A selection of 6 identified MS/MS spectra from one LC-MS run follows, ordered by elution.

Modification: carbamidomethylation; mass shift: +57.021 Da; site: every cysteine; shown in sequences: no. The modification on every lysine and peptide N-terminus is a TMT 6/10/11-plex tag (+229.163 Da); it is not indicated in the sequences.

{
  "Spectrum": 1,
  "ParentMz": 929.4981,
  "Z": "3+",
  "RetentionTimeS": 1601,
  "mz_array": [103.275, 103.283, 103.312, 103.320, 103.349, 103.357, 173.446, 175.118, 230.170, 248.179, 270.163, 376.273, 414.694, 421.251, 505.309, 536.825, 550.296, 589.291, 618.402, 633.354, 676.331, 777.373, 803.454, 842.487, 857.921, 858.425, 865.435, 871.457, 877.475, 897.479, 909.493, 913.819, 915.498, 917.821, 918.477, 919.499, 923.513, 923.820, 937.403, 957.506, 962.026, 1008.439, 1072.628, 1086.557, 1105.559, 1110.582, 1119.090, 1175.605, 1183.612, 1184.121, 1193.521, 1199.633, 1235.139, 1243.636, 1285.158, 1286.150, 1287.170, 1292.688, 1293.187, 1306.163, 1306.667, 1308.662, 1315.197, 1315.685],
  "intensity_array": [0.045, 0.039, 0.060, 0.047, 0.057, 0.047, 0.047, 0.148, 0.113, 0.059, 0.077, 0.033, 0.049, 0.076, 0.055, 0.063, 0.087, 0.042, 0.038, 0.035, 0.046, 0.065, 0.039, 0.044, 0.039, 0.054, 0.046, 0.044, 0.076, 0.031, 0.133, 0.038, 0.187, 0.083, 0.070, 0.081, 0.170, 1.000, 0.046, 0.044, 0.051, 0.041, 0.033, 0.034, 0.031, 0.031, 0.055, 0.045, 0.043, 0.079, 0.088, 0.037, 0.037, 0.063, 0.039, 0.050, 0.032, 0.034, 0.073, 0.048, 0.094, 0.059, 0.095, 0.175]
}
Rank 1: AGFGALGIRPSPPGREESVEEFVR
How sure: 90%
Backbone bonds with an ion: 8 of 23; Measured neutral mass: 2785.472 Da; Order not fixed by the main ion series: G2-A5, L6-G7, I8-R9, P10-E17, S18-E20, F22-V23
Annotation: {"175.118": "y1", "230.170": "intact tag", "421.251": "y3", "536.825": "b9^2", "550.296": "y4", "633.354": "b5", "803.454": "b7", "857.921": "y15^2", "858.425": "y15^2 M+1", "865.435": "y7", "923.820": "precursor-NH3^3", "1072.628": "b9", "1110.582": "b20-NH3^2", "1119.090": "b20^2", "1183.612": "b21^2", "1184.121": "b21^2 M+1", "1235.139": "y23-NH3^2", "1243.636": "y23^2", "1306.667": "b23^2"}

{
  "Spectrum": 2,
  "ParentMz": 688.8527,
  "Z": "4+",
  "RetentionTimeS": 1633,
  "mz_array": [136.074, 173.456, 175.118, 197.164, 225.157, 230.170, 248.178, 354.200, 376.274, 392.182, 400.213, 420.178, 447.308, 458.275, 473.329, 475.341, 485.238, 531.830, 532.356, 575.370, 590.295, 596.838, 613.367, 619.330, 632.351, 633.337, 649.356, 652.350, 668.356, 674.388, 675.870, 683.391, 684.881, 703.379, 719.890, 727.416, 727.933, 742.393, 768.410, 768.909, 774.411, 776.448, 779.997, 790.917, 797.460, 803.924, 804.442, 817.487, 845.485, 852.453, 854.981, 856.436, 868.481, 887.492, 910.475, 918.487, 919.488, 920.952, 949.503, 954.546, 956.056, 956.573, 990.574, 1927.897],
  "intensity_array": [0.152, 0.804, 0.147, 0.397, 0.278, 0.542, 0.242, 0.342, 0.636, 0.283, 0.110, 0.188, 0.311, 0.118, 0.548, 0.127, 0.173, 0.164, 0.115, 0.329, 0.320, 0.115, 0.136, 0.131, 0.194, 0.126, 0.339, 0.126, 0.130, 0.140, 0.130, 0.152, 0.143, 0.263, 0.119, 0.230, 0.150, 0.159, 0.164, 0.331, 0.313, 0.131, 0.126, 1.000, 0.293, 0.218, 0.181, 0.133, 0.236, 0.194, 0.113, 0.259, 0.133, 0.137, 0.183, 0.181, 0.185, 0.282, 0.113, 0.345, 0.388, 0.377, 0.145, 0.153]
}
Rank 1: SSADLACDSYDLYKDDVK
How sure: 99%
Backbone bonds with an ion: 8 of 17; Measured neutral mass: 2751.382 Da; Order not fixed by the main ion series: S1-D4, C7-Y10, D11-L12, K14-D16
Annotation: {"136.074": "imm(Y)", "230.170": "intact tag", "376.274": "y1", "475.341": "y2", "531.830": "y5^2", "590.295": "b4", "613.367": "y6^2", "703.379": "b5", "727.416": "y8^2", "774.411": "b6"}

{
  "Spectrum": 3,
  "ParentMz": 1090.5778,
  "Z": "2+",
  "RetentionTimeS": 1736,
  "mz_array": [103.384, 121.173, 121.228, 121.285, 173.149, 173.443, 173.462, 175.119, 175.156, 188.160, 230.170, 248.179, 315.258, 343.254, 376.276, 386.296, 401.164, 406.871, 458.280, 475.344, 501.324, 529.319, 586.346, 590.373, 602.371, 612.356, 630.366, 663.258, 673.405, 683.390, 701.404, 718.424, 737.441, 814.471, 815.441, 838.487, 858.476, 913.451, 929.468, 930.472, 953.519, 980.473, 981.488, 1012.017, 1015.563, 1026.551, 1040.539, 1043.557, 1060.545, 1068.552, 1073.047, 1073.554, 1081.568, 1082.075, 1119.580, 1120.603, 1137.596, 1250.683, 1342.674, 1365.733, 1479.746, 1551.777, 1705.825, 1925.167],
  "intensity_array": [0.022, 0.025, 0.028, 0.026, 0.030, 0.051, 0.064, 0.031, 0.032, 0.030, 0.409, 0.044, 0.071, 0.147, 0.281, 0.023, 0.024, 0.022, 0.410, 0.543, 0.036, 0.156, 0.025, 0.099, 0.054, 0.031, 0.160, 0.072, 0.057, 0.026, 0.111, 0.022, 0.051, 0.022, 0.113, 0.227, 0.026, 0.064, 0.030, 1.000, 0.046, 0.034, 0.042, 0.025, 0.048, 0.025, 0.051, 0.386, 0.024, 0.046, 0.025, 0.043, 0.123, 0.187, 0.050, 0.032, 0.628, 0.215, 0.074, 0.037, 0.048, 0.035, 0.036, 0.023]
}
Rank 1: LDATANDIPSDTFDVK
How sure: 99%
Backbone bonds with an ion: 15 of 15; Measured neutral mass: 2179.141 Da; Order not fixed by the main ion series: none
Annotation: {"230.170": "intact tag", "315.258": "a1", "343.254": "b1", "376.276": "y1", "401.164": "int PSDT", "458.280": "b2", "475.344": "y2", "501.324": "a3", "529.319": "b3", "590.373": "y3", "602.371": "a4", "612.356": "b4-H2O", "630.366": "b4", "663.258": "int PSDTFD", "673.405": "a5", "683.390": "b5-H2O", "701.404": "b5", "737.441": "y4", "815.441": "b6", "838.487": "y5", "913.451": "b7-NH3", "930.472": "b7", "953.519": "y6", "1015.563": "a8", "1040.539": "y7", "1043.557": "b8", "1081.568": "precursor-H2O^2", "1082.075": "precursor-NH3^2", "1119.580": "y8-H2O", "1137.596": "y8", "1250.683": "y9", "1342.674": "b11", "1479.746": "y11", "1705.825": "b14"}

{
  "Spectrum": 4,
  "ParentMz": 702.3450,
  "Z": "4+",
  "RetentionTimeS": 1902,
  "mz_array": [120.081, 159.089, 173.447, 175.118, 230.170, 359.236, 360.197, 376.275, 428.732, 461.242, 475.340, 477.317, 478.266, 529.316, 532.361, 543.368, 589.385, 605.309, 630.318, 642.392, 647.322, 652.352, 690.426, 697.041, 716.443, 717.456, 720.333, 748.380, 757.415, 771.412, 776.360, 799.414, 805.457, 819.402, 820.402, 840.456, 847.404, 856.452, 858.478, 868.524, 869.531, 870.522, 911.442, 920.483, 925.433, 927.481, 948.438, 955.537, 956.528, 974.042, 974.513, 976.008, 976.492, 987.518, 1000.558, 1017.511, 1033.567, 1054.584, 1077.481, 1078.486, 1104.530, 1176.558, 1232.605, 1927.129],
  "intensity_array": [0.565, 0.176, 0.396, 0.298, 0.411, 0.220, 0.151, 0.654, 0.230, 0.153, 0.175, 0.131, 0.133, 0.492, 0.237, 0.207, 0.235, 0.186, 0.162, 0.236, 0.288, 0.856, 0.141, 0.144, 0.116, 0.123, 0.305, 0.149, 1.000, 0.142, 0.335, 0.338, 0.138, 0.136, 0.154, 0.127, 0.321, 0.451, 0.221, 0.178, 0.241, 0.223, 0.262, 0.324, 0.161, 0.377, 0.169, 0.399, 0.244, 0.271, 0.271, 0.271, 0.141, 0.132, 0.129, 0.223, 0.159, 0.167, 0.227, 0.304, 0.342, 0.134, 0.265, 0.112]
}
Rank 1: AVELDTESDGSQIQSGLAEWTGQR
How sure: 99%
Backbone bonds with an ion: 14 of 23; Measured neutral mass: 2805.351 Da; Order not fixed by the main ion series: A1-E3, S8-I13, G16-L17, G22-Q23
Annotation: {"159.089": "imm(W)", "175.118": "y1", "230.170": "intact tag", "360.197": "y3", "461.242": "y4", "529.316": "b3", "642.392": "b4", "647.322": "y5", "757.415": "b5", "776.360": "y6", "840.456": "b6-H2O", "847.404": "y7", "858.478": "b6", "987.518": "b7", "1017.511": "y9", "1104.530": "y10", "1232.605": "y11"}

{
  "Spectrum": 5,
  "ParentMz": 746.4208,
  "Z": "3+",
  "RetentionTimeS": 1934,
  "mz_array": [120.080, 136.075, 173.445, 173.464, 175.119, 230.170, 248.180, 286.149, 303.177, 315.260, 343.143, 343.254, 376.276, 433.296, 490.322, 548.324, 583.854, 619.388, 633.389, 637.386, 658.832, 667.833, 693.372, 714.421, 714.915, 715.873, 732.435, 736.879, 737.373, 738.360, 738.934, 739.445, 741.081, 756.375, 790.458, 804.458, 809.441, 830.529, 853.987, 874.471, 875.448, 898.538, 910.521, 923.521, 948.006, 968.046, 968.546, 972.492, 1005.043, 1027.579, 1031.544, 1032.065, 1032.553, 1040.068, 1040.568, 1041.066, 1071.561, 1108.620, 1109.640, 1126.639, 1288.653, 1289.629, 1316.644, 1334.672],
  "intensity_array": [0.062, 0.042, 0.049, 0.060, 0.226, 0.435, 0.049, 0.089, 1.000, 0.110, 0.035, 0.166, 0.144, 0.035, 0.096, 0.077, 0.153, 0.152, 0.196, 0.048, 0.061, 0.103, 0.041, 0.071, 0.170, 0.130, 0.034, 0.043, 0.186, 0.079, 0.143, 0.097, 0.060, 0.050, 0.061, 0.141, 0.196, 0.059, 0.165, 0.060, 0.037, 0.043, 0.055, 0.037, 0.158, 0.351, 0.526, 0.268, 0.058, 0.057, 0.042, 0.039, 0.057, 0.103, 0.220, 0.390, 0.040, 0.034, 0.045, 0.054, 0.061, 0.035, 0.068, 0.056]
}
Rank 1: IFFGDKVPNMVLDQR
How sure: 99%
Backbone bonds with an ion: 13 of 14; Measured neutral mass: 2236.241 Da; Order not fixed by the main ion series: G4-D5
Annotation: {"120.080": "imm(F)", "175.119": "y1", "230.170": "intact tag", "286.149": "y2-NH3", "303.177": "y2", "315.260": "a1", "343.143": "int PNM", "343.254": "b1", "490.322": "b2", "583.854": "b6^2", "619.388": "b3-H2O", "633.389": "b7^2", "637.386": "b3", "714.915": "y10^2", "738.934": "b9^2", "804.458": "b10^2", "809.441": "b5", "853.987": "b11^2", "874.471": "y13^2", "875.448": "y7", "910.521": "b12^2", "948.006": "y14^2", "968.046": "b13^2", "968.546": "b13^2 M+1", "972.492": "y8", "1032.065": "b14^2", "1071.561": "y9"}

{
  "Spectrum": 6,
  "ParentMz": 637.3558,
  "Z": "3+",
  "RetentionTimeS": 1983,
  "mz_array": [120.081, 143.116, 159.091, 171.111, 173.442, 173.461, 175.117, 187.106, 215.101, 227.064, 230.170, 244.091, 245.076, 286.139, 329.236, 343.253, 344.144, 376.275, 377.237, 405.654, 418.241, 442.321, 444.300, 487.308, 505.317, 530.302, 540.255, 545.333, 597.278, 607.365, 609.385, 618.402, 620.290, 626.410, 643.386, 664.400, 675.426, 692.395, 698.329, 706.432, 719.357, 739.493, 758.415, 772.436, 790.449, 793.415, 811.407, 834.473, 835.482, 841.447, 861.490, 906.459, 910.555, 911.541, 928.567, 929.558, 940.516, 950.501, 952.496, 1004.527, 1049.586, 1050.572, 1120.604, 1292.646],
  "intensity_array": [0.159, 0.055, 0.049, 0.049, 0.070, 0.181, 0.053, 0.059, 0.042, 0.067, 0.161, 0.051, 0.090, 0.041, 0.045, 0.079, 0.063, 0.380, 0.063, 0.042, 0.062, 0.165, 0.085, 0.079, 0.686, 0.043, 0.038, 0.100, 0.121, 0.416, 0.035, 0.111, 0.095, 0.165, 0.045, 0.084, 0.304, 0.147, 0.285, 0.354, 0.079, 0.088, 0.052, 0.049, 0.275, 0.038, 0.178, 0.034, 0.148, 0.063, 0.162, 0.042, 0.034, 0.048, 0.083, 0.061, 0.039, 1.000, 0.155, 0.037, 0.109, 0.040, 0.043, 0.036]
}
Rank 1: ITYVEDVADGLEK
How sure: 99%
Backbone bonds with an ion: 12 of 12; Measured neutral mass: 1909.046 Da; Order not fixed by the main ion series: none
Annotation: {"143.116": "int VA-CO", "171.111": "int VA", "187.106": "int DV-CO", "215.101": "int DV", "227.064": "int ED-H2O", "230.170": "intact tag", "244.091": "int ADG", "245.076": "int ED", "286.139": "int DVA", "343.253": "b1", "344.144": "int VED", "376.275": "y1", "444.300": "b2", "487.308": "y2-H2O", "505.317": "y2", "607.365": "b3", "618.402": "y3", "675.426": "y4", "706.432": "b4", "772.436": "y5-H2O", "790.449": "y5", "835.482": "b5", "861.490": "y6", "950.501": "b6", "1120.604": "b8", "1292.646": "b10"}

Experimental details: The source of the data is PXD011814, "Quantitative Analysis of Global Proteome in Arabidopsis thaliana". The sample originates from Arabidopsis thaliana. Experimental condition: material: seedling. enzyme=trypsin. The fragmentation method was HCD, and the measurements were made on Q Exactive.